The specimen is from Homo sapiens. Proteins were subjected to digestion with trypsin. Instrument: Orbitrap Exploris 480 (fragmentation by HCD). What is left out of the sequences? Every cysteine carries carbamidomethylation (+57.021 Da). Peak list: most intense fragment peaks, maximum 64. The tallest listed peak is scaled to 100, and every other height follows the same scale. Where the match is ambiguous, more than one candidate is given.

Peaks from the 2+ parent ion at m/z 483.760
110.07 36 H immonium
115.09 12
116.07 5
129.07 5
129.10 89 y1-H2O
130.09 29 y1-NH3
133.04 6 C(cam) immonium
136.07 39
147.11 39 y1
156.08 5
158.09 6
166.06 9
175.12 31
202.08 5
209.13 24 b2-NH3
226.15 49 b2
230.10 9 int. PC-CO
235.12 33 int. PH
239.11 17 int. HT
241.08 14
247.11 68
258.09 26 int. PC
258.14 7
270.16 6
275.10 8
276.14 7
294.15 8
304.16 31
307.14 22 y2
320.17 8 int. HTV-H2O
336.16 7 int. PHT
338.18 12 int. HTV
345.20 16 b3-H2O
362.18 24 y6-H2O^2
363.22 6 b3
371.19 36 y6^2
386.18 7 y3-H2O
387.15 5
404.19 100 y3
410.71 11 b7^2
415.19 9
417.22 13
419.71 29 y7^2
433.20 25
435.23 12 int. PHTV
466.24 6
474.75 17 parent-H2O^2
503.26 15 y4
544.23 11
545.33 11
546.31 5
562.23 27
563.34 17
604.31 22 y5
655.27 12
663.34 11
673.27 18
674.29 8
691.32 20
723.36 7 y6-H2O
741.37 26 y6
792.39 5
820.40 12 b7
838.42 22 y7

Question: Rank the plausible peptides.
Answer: KPHTVPCK [high]

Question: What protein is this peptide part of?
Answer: Small ribosomal subunit protein uS5 (RPS2, P15880), residues 176 to 183.

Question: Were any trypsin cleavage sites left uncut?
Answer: None were missed.

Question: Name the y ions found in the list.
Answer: y1, y2, y3, y4, y5, y6 and y7.